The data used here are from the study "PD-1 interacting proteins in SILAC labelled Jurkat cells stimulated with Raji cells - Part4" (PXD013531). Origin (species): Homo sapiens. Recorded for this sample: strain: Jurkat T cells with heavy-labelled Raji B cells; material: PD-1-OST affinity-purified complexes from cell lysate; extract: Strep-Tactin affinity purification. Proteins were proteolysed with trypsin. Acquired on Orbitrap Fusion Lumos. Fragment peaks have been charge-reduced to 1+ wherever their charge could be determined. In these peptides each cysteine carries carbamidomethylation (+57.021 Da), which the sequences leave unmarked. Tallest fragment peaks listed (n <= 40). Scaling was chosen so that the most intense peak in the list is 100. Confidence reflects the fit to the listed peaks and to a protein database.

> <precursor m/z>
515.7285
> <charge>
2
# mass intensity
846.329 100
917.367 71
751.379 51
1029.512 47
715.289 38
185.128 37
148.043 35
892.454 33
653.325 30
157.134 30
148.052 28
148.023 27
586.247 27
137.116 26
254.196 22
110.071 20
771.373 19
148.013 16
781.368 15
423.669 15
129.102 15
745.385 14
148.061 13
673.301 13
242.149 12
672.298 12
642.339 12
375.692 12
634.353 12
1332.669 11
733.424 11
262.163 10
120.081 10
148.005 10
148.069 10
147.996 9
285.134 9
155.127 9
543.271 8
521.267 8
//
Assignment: IAMENDDGR(+10.01) 99%
Modifications: a heavy SILAC label on R9 | Calculated monoisotopic mass: 1029.4425 Da | Error: -0.0 ppm | Bonds covered: 6 of 8 | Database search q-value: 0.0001 | From protein: Ataxin-2-like protein (ATXN2L, Q8WWM7) | Position in protein: 313-321 | Residues whose order the peaks leave open: N5-D7
Fragment assignments:
mz,ion
157.134,a2
185.128,b2
242.149,y2
423.669,y7²⁺
586.247,y5
715.289,y6
846.329,b8
917.367,y8